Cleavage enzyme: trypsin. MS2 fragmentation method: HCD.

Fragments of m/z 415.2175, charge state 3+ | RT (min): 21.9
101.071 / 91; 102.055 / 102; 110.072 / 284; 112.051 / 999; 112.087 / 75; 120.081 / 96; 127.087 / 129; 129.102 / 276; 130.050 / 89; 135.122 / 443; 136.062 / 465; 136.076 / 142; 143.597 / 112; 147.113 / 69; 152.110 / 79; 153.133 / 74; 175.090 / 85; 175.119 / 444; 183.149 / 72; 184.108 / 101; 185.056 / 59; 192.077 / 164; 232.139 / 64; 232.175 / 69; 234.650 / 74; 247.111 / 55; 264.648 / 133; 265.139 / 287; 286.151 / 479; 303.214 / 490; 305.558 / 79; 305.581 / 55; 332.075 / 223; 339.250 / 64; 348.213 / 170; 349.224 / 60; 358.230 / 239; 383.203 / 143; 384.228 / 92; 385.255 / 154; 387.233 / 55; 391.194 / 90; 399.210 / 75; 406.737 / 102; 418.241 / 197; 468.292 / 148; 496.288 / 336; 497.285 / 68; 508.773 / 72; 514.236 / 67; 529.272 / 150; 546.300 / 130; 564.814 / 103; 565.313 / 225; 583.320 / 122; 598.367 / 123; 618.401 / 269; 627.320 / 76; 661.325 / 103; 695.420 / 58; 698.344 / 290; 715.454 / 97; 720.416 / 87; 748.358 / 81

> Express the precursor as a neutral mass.
1242.631 Da, where the mass equals 3 times (m/z − 1.00728).

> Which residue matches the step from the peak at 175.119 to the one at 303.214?
They sit 128.095 apart, and that matches lysine (K) (residue mass 128.095).

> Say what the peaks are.
imm(Q) (101.071) | a1+ (102.055) | imm(R-NH3) (112.087) | b1+ (130.050) | y2-NH3++ (143.597) | y2++ (152.110) | y1+ (175.119) | y4-H2O++ (264.648) | y4-NH3++ (265.139) | b2+ (286.151) | y2+ (303.214) | b3+ (383.203) | y3+ (418.241) | a4+ (468.292) | b4+ (496.288) | y4-NH3+ (529.272) | y4+ (546.300) | b5-H2O+ (565.313) | b5+ (583.320) | y5+ (661.325) | b6+ (698.344) | y6+ (748.358)

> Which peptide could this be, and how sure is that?
1) (ac)-SRPLSDQDKR, 99%

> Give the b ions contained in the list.
b1, b2, b3, b4, b5 and b6.

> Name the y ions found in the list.
y1, y2, y3, y4, y5 and y6.

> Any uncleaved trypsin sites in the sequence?
1 left uncut: after K9.